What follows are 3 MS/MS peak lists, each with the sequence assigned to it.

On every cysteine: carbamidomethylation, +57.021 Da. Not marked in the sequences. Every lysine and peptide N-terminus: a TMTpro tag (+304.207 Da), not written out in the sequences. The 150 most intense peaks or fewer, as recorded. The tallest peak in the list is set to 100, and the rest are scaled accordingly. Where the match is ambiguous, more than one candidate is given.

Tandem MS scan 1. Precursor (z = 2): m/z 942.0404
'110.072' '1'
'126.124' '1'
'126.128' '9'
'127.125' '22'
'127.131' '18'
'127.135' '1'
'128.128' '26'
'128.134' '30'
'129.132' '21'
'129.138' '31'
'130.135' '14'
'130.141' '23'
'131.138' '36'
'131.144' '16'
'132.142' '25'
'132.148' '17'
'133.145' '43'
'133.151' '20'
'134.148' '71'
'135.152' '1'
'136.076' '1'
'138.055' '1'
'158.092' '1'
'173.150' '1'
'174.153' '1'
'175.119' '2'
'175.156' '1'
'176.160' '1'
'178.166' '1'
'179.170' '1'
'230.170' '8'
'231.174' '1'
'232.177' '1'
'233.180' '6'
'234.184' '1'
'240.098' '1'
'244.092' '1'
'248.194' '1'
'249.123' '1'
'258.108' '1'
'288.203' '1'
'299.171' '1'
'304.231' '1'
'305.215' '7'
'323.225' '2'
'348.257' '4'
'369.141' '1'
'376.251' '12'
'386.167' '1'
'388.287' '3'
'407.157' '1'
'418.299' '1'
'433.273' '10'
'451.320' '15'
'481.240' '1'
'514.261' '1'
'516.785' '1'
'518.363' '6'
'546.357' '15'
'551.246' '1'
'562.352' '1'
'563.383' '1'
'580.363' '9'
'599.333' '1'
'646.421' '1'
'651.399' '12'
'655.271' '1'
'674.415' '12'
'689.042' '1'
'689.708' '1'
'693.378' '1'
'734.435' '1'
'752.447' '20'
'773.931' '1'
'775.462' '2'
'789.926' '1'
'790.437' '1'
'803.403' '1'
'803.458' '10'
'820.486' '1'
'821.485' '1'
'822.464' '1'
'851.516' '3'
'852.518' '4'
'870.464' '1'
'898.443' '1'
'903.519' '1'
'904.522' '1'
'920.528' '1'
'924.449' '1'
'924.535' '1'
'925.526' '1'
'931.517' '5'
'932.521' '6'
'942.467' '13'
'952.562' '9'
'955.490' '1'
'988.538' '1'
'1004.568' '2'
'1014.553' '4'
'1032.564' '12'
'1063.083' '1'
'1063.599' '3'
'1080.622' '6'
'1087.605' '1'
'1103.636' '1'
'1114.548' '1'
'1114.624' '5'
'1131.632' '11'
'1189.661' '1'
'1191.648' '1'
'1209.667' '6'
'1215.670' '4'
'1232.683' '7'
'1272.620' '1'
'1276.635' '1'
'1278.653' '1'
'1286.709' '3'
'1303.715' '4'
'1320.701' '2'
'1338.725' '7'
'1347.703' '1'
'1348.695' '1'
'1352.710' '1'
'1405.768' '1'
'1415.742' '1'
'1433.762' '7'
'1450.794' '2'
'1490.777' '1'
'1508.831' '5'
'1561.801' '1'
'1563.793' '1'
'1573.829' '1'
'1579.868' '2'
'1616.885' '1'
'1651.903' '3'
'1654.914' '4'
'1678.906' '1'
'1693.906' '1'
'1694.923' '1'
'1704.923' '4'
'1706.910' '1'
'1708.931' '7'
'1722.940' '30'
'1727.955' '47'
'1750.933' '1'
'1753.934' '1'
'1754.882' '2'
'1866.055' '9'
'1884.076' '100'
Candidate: AGIQEQTVTAEK
Match confidence: confident, 99%
Matched intensity: 66%; Bonds covered: 11 of 11; Protein match: Complement C3 (C3, A0A9F2KVZ1); Protein positions: 945-956; Stretches of unproven order: none
Fragment matches:
- 126.124: tag reporter
- 126.128: tag reporter
- 127.125: tag reporter
- 127.131: tag reporter
- 127.135: tag reporter
- 128.128: tag reporter
- 128.134: tag reporter
- 129.132: tag reporter
- 129.138: tag reporter
- 130.135: tag reporter
- 130.141: tag reporter
- 131.138: tag reporter
- 131.144: tag reporter
- 132.142: tag reporter
- 132.148: tag reporter
- 133.145: tag reporter
- 133.151: tag reporter
- 134.148: tag reporter
- 135.152: tag reporter
- 240.098: QE-H2O internal
- 258.108: QE internal
- 299.171: GIQ internal
- 305.215: whole tag
- 348.257: a1
- 376.251: b1
- 386.167: QEQ internal
- 433.273: b2
- 451.320: y1
- 518.363: a3
- 546.357: b3
- 562.352: y2-H2O
- 580.363: y2
- 646.421: a4
- 651.399: y3
- 674.415: b4
- 734.435: y4-H2O
- 752.447: y4
- 775.462: a5
- 803.458: b5
- 851.516: y5
- 903.519: a6
- 904.522: a6 isotope
- 931.517: b6
- 952.562: y6
- 1004.568: a7
- 1014.553: b7-H2O
- 1032.564: b7
- 1063.599: y7-NH3
- 1080.622: y7
- 1103.636: a8
- 1131.632: b8
- 1191.648: y8-H2O
- 1209.667: y8
- 1232.683: b9
- 1303.715: b10
- 1320.701: y9-NH3
- 1415.742: b11-NH3

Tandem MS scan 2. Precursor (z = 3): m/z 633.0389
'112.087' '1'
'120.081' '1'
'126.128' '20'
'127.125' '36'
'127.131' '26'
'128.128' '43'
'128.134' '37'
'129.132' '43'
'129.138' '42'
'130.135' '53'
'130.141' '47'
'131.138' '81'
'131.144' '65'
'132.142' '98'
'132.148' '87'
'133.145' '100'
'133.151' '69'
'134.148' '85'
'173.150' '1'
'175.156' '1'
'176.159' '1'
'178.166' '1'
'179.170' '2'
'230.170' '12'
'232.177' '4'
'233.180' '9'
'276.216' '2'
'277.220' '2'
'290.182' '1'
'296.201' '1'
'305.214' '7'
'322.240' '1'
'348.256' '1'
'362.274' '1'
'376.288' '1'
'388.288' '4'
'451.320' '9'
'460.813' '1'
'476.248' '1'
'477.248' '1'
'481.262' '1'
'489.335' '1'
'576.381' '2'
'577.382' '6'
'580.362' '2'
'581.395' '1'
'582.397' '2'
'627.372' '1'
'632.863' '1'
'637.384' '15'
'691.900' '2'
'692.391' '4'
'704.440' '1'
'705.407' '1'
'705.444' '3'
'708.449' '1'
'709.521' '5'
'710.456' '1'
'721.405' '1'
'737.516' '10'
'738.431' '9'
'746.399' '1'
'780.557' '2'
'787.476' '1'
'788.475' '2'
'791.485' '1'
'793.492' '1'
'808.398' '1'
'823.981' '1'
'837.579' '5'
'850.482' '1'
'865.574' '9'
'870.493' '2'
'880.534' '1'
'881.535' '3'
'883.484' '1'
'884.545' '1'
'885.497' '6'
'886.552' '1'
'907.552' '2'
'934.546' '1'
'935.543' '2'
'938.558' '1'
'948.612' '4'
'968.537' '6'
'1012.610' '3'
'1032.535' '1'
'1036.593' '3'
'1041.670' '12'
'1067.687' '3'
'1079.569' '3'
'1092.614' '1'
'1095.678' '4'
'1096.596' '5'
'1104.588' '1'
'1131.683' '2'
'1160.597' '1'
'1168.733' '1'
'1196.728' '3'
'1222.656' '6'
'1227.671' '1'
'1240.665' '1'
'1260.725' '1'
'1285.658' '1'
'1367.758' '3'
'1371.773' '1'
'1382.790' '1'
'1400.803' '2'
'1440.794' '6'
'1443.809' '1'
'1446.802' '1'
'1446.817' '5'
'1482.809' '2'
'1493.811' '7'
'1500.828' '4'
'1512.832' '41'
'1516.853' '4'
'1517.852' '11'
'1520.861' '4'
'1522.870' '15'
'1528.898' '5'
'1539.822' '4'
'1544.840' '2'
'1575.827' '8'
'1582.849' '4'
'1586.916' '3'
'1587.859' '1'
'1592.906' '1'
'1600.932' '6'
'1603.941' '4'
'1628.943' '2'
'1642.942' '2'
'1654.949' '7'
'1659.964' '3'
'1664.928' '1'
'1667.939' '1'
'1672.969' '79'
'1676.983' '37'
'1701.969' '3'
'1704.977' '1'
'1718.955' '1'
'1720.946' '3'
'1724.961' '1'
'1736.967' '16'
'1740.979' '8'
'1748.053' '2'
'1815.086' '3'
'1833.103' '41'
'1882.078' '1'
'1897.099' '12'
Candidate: KQM(ox)FTGEK
Match confidence: probable, 90%
Matched intensity: 68%; Bonds covered: 7 of 7; Protein match: Glucose-6-phosphate isomerase (GPI, A0A9F2WK37); Protein positions: 55-62; Stretches of unproven order: none
Fragment matches:
- 120.081: immonium F
- 126.128: tag reporter
- 127.125: tag reporter
- 127.131: tag reporter
- 128.128: tag reporter
- 128.134: tag reporter
- 129.132: tag reporter
- 129.138: tag reporter
- 130.135: tag reporter
- 130.141: tag reporter
- 131.138: tag reporter
- 131.144: tag reporter
- 132.142: tag reporter
- 132.148: tag reporter
- 133.145: tag reporter
- 133.151: tag reporter
- 134.148: tag reporter
- 305.214: whole tag
- 451.320: y1
- 580.362: y2
- 637.384: y3
- 709.521: a1
- 721.405: y4-NH3
- 737.516: b1
- 738.431: y4
- 837.579: a2
- 865.574: b2
- 885.497: y5
- 948.612: b3-CH4SO
- 968.537: y6-CH4SO
- 1012.610: b3
- 1032.535: y6
- 1095.678: b4-CH4SO
- 1096.596: y7-CH4SO
- 1160.597: y7
- 1196.728: b5-CH4SO
- 1260.725: b5
- 1382.790: b7-CH4SO
- 1446.802: b7
- 1897.099: precursor

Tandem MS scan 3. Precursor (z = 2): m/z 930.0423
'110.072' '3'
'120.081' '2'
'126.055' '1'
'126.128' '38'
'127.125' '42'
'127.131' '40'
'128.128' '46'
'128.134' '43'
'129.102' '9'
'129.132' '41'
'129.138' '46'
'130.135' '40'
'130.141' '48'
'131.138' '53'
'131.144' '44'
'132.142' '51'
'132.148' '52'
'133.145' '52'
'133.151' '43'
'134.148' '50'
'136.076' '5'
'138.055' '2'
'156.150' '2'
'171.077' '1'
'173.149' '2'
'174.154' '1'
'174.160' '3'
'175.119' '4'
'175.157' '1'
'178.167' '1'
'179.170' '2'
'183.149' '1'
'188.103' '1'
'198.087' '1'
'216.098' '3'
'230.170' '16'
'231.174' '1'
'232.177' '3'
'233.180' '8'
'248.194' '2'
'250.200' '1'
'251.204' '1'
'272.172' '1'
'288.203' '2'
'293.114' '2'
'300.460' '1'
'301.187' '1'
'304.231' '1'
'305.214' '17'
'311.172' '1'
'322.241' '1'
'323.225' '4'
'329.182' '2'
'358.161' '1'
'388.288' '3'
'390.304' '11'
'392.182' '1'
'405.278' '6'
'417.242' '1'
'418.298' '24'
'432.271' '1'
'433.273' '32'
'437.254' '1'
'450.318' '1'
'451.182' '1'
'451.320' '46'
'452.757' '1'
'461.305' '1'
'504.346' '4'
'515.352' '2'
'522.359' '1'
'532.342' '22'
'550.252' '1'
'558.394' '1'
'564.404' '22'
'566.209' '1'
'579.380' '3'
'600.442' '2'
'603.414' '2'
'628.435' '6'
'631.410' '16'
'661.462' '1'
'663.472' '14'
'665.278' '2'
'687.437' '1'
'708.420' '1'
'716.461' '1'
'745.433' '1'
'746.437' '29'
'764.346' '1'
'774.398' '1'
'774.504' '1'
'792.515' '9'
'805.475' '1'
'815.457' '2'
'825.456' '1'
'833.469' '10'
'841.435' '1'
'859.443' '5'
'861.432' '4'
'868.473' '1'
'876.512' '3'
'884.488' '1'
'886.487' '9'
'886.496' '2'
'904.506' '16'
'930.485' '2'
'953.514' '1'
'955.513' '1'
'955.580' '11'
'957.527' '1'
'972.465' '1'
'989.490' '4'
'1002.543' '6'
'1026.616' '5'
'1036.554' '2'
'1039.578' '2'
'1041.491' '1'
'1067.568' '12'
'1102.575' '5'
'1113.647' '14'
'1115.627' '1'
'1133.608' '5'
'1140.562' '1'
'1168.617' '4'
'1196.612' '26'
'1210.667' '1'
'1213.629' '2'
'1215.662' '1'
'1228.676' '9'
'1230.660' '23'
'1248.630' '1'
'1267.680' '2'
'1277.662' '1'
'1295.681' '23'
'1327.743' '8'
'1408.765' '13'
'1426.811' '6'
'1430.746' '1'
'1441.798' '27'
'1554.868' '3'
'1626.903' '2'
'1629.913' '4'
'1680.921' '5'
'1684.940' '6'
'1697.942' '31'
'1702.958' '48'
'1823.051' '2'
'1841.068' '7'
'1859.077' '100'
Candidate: QVVDSAYEVIK
Match confidence: confident, 99%
Matched intensity: 77%; Bonds covered: 10 of 10; Stretches of unproven order: none
Fragment matches:
- 126.128: tag reporter
- 127.125: tag reporter
- 127.131: tag reporter
- 128.128: tag reporter
- 128.134: tag reporter
- 129.132: tag reporter
- 129.138: tag reporter
- 130.135: tag reporter
- 130.141: tag reporter
- 131.138: tag reporter
- 131.144: tag reporter
- 132.142: tag reporter
- 132.148: tag reporter
- 133.145: tag reporter
- 133.151: tag reporter
- 134.148: tag reporter
- 136.076: immonium Y
- 293.114: YE internal
- 305.214: whole tag
- 392.182: YEV internal
- 405.278: a1
- 433.273: b1
- 451.182: SAYE internal
- 451.320: y1
- 504.346: a2
- 532.342: b2
- 564.404: y2
- 603.414: a3
- 631.410: b3
- 663.472: y3
- 746.437: b4
- 774.504: y4-H2O
- 792.515: y4
- 805.475: a5
- 815.457: b5-H2O
- 833.469: b5
- 876.512: a6
- 886.496: b6-H2O
- 904.506: b6
- 955.580: y5
- 1026.616: y6
- 1039.578: a7
- 1067.568: b7
- 1113.647: y7
- 1168.617: a8
- 1196.612: b8
- 1210.667: y8-H2O
- 1228.676: y8
- 1267.680: a9
- 1277.662: b9-H2O
- 1295.681: b9
- 1327.743: y9
- 1408.765: b10
- 1426.811: y10
- 1859.077: precursor

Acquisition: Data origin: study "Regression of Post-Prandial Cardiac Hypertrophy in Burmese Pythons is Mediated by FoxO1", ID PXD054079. The sample comes from Python bivittatus. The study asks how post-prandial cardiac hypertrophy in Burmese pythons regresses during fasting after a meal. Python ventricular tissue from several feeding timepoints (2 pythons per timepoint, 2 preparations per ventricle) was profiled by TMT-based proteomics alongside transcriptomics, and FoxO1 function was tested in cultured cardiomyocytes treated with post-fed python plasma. For digestion, trypsin was used. Source instrument: Q Exactive HF-X. Fragment peaks have been charge-reduced to 1+ wherever their charge could be determined.